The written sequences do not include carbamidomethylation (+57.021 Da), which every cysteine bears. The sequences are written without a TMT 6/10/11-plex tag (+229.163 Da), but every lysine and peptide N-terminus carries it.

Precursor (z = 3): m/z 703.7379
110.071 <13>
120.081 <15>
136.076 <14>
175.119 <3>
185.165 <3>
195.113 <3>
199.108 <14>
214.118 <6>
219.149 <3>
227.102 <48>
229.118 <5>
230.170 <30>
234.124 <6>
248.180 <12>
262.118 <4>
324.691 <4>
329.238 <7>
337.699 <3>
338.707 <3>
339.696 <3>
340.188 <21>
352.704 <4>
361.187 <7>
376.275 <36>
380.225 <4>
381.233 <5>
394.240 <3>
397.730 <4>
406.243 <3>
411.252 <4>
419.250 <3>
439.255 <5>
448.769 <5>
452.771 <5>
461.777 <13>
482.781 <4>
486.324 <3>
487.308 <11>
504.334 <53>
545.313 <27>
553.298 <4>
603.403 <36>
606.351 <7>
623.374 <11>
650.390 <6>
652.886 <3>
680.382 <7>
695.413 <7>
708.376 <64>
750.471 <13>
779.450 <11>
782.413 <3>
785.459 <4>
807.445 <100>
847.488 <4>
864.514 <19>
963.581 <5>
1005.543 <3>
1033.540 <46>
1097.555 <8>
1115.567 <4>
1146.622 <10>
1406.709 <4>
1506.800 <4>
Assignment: VSEYVPEIVNFVQK
Probability: 99%
Other candidates: n/a
Elemental formula: C93[13C]8H159N19[15N]2O27
Calculated monoisotopic mass: 2108.1923 Da
Precursor error: -0.2 ppm
Matched intensity: 78%
Bonds covered: 11 of 13
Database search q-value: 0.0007
Measured neutral mass: 2108.192 Da
Order not fixed by the main ion series: S2-E3, P6-E7
Labelled peaks: y(1) at 376.275; y(2) at 504.334; y(3) at 603.403; y(4) at 750.471; y(5) at 864.514; y(6) at 963.581; b(1) at 329.238; b(3) at 545.313; b(4) at 708.376; b(5) at 807.445; b(7) at 1033.540; b(8) at 1146.622; b(11) at 1506.800; y(2)-H2O at 486.324; y(2)-NH3 at 487.308; a(4) at 680.382; a(5) at 779.450; a(7) at 1005.543; int. PE-CO at 199.108; int. VN at 214.118; int. PE at 227.102; int. NF-CO at 234.124; int. NF at 262.118; int. PEI at 340.188; int. VNF at 361.187; int. VPEI at 439.255; int. PEIVN at 553.298; imm. F at 120.081; imm. Y at 136.076; whole tag at 230.170

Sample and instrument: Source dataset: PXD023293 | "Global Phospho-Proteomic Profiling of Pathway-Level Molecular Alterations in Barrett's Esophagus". The sample derives from Homo sapiens. Proteins were subjected to digestion with trypsin. Instrument | Q Exactive HF-X. These are deconvoluted peaks, so an ion of higher charge, the precursor included, can appear at its 1+ m/z.